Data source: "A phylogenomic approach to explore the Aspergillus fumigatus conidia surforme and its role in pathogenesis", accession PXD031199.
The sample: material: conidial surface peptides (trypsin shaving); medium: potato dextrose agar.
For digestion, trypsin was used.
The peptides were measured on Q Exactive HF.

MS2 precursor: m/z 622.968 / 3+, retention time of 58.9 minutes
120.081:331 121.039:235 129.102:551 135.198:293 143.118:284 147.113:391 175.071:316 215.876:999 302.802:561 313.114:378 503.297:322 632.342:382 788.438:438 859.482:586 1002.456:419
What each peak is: y8 859.482, y1-H2O 129.102, y7 788.438, y1 147.113, y5 632.342, y4 503.297, b2 175.071
ID: SSGSGTMSDVVAGVEWAVK
ID confidence: 0.90
Runners-up: n/a
PTMs: none | Theoretical neutral mass: 1865.8829 Da | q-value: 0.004 | Observed mass: 1865.882 Da | Residues whose order the peaks leave open: G3-V11, G13-V14, W16-V18